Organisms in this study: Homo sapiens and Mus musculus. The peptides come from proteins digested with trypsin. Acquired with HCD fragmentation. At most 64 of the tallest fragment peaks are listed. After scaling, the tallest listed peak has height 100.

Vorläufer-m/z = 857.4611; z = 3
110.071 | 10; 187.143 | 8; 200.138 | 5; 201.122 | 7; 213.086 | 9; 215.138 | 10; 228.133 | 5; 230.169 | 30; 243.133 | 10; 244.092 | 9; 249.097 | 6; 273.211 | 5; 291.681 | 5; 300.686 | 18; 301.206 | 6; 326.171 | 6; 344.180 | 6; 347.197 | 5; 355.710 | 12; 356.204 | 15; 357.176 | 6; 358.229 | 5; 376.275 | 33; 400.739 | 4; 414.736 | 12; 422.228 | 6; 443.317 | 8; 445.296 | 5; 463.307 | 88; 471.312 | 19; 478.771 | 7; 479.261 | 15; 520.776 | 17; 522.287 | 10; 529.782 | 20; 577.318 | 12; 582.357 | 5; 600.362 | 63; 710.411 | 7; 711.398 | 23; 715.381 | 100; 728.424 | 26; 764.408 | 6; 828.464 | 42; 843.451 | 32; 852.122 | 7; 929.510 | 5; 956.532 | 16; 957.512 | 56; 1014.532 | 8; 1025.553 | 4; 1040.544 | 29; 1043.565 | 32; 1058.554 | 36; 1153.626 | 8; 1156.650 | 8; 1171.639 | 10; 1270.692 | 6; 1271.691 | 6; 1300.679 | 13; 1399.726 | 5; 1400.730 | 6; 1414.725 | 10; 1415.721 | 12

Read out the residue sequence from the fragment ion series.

Neutral precursor mass: 2569.361 Da, from m/z 857.4611 at charge 3+.

We read the y series from the C-terminus, starting from water plus a proton (19.018):
y1 376.275: +357.257 = K(+229.16)
y2 463.307: +87.032 = S
y4 728.424: +265.117 = possibly H + Q
y5 843.451: +115.027 = D
y6 956.532: +113.081 = L/I
y7 1043.565: +87.033 = S
y8 1156.650: +113.085 = L/I
y9 1270.692: +114.042 = N
y10 1399.726: +129.034 = E
Taking the last y ion from MH+ leaves 1170.64 = an unread stretch

With a proton (1.007) as the starting point, the b ladder from the N-terminus reads:
b1 301.206: +300.199 = A with the terminal +229.16
b2 358.229: +57.023 = G
b3 471.312: +113.083 = L/I
b5 715.381: +244.069 = possibly D + E, or M(+15.99) + P
b6 828.464: +113.083 = L/I
b7 957.512: +129.048 = E
b8 1058.554: +101.042 = T
b9 1171.639: +113.085 = L/I
b10 1300.679: +129.040 = E
b11 1414.725: +114.046 = N

These steps get as far as (tmt)-AGL[244.069]LETLENLSLD[265.117]SK(tmt), leaving the gaps open. Any L could be I.

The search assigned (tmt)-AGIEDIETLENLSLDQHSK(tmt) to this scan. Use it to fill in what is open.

244.069 Da is ED, whose residues add up to 244.070.
265.117 Da is QH, whose residues add up to 265.117.
Calculated mass 2569.364 Da; observed 2569.361 Da.

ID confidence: secure
Peak assignments:
715.381	b5
463.307	y2
957.512	b7
828.464	b6
1058.554	b8
376.275	y1
843.451	y5
1043.565	y7
230.169	intact tag
1040.544	b8-H2O
728.424	y4
711.398	y4-NH3
471.312	b3
300.686	y3++
956.532	y6
356.204	y4-NH3++
1300.679	b10
1415.721	b11 iso1
355.710	y4-H2O++
110.071	immonium H
1414.725	b11
243.133	int. IE
215.138	int. TL
1171.639	b9
522.287	y7++
244.092	int. EN
187.143	int. TL-CO
1156.650	y8
443.317	a3
1153.626	b9-H2O
478.771	y6++
710.411	y4-H2O
201.122	int. LS
422.228	y5++
357.176	int. LEN
301.206	b1
1271.691	y9 iso1
344.180	int. IET
1270.692	y9
326.171	int. IET-H2O
1400.730	y10 iso1
929.510	a7
1399.726	y10
273.211	a1
358.229	b2
228.133	int. NL
291.681	y3-H2O++
445.296	y2-H2O
200.138	int. NL-CO
582.357	y3-H2O
1025.553	y7-H2O